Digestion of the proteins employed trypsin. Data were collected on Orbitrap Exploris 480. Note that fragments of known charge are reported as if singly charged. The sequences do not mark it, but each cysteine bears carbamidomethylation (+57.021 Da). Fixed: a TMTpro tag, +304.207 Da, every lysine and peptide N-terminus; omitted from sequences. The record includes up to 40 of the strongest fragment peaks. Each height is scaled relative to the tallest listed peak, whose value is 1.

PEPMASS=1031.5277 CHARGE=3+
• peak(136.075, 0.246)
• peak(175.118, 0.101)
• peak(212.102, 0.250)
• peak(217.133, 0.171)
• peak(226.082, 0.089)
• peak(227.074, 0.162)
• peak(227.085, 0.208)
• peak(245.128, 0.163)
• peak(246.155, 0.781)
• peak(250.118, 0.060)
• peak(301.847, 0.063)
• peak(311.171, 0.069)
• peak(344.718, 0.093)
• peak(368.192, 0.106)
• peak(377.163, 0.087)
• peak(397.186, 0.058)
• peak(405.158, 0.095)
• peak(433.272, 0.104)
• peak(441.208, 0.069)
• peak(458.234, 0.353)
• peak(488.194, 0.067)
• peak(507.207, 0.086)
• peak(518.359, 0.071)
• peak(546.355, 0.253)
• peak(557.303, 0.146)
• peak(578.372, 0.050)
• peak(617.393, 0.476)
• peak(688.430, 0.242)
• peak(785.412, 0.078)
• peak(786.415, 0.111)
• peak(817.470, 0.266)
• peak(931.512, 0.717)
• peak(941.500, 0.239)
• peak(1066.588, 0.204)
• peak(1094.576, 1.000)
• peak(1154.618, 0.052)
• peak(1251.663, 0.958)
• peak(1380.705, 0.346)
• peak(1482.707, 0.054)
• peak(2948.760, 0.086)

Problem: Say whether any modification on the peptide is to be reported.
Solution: No reportable modification.

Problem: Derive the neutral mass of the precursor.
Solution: 3091.561 Da. Working: subtract the proton mass 1.00728 from the m/z, then multiply by 3.

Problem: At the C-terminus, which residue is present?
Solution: R, arginine.

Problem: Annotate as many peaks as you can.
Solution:
mz,ion
175.118,y1
246.155,y2
458.234,y4
557.303,y5
785.412,y7
941.500,y9
1154.618,y11
1251.663,y12
1380.705,y13
433.272,b2
546.355,b3
617.393,b4
688.430,b5
817.470,b6
931.512,b7
1094.576,b8
441.208,y4-NH3
518.359,a3
1066.588,a8
212.102,PN internal
217.133,PF-CO internal
245.128,PF internal
311.171,PNV internal
368.192,PNVG internal
405.158,PFC internal
136.075,immonium Y

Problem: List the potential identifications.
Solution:
1. AGIAAENYPFCTIEPNVGVVEVPDAR (confidence 99%)

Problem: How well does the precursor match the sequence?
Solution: Referenced to the computed m/z of 1031.5276, the error is +0.1 ppm.